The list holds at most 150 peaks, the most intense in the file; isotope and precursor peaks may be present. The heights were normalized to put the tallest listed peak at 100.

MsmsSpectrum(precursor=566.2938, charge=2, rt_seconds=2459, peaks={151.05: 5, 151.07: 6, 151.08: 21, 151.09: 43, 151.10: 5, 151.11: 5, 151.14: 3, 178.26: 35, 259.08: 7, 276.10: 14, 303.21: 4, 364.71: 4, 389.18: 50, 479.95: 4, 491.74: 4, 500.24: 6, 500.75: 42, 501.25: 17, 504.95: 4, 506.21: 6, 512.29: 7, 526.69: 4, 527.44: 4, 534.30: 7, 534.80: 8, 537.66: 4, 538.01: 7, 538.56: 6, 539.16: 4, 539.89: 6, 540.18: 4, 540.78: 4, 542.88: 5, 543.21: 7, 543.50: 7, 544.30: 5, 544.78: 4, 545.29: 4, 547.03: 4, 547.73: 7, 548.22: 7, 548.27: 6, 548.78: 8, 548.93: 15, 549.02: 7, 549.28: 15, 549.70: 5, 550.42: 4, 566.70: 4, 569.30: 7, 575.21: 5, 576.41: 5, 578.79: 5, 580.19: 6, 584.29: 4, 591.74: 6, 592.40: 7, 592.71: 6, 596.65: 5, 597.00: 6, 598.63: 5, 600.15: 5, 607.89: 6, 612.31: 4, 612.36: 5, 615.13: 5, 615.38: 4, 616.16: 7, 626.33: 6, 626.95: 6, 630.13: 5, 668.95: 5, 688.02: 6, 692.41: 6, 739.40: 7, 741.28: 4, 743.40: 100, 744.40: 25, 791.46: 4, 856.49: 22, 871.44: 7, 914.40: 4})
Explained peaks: y6 = 743.40 | y7 +L = 856.49 | b2 +M[+15.9949]Q = 276.10 | b3 +L = 389.18 | b7 = 871.44 | b8 2+ +E = 500.75 | b2-NH3 = 259.08 | b8-H2O 2+ = 491.74 | prec-CH4SO 2+ = 534.30 | internal-PTRQE = 612.31 | b8 2+ 13C = 501.25 | prec-CH4SO 2+ 13C = 534.80 | y6 13C = 744.40
Candidates, best first: {"M[+15.9949]QLPTRQEI": "secure"}
PTMs: oxidation on M1 | Calculated monoisotopic mass: 1130.5754 Da | Error: -2.1 ppm | Intensity explained: 40% | Protein match: Eukaryotic translation initiation factor 3 subunit B (EIF3B, P55884) | Protein positions: 496-504 | Species: Homo sapiens | Precursor neutral mass: 1130.573 Da

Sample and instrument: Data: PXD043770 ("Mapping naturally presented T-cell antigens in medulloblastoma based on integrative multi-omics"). The sample originates from Homo sapiens. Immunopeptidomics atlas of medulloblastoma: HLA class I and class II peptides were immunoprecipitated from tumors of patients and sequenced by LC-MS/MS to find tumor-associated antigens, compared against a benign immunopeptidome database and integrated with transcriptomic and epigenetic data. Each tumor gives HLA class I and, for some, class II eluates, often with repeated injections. Sample conditions: material: brain tumor tissue; clinical group: medulloblastoma; extract: HLA class I immunoprecipitation (W6/32). Protease treatment was omitted before the peptides were measured. Run on Orbitrap Fusion Lumos, fragmented with CID.